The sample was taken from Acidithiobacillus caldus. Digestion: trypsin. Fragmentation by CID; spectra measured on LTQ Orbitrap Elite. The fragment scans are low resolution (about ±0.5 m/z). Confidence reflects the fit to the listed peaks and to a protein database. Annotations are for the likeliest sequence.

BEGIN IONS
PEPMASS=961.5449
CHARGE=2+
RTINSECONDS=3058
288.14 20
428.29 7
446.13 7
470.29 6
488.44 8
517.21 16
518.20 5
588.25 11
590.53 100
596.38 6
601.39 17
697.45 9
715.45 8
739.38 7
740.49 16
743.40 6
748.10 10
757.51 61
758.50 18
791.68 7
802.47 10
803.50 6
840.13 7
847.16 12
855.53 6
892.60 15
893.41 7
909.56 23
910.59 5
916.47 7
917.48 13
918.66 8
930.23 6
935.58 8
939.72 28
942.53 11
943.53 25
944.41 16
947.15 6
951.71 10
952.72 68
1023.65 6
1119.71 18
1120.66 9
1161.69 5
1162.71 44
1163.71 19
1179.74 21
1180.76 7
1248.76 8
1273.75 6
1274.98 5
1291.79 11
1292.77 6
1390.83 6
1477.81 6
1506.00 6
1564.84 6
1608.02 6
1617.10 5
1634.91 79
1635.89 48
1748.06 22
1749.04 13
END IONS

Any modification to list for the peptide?
No, nothing to report.

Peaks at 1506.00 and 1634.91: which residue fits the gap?
gap=128.91; residue=glutamate (E); residue mass=129.04

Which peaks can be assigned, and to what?
288.14 → y2 +IR
488.44 → y4 +AE
601.39 → y5 +L
757.51 → y6 +R
1179.74 → y10
590.53 → y10²⁺
748.10 → y13²⁺ +SVE
791.68 → y14²⁺ +S
428.29 → b4
743.40 → b7 +SVE
1506.00 → b14
1634.91 → b15 +E
1748.06 → b16 +I
470.29 → y4-H2O
740.49 → y6-NH3
1161.69 → y10-H2O
1162.71 → y10-NH3
1291.79 → y11-NH3
1390.83 → y12-NH3
1564.84 → y14-NH3
596.38 → b6-H2O
935.58 → b9-H2O
715.45 → a7
952.72 → precursor-H2O²⁺
758.50 → y6 isotope
1163.71 → y10-NH3 isotope
1180.76 → y10 isotope
1292.77 → y11-NH3 isotope
1635.89 → b15 isotope
1749.04 → b16 isotope

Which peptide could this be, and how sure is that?
IVQSSVEPLPDRLAEIR (99%)

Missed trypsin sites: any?
1 found, after R12.